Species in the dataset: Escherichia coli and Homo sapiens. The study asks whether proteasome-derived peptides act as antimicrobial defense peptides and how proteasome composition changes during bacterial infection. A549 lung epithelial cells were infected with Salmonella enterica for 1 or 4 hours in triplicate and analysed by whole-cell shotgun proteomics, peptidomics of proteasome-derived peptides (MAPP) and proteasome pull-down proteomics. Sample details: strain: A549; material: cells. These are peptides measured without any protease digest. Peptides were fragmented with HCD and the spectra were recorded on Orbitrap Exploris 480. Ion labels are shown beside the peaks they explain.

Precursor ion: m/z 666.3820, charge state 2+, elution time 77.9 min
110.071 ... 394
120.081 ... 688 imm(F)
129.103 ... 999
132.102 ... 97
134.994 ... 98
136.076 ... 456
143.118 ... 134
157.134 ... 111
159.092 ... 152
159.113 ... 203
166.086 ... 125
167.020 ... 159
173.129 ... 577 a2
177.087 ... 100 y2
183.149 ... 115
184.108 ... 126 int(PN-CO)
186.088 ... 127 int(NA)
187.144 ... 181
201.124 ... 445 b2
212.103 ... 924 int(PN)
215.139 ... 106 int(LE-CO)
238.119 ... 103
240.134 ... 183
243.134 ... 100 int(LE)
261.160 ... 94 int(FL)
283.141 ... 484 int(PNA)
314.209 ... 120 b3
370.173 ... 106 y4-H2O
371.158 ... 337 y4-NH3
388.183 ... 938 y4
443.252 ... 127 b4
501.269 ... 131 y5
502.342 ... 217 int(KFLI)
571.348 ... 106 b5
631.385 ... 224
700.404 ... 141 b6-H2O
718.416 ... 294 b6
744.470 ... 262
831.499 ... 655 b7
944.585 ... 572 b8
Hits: {"SLLEKFLIPNAS": 0.99}
Formula: C62H102N14O18; Calculated monoisotopic mass: 1330.7497 Da; Precursor error: -0.2 ppm; Intensity explained: 65%; Cleavages seen: 8 of 11; Protein match: 14-3-3 protein zeta/delta (YWHAZ, P63104); Order not fixed by the main ion series: S1-L2, P9-N10, A11-S12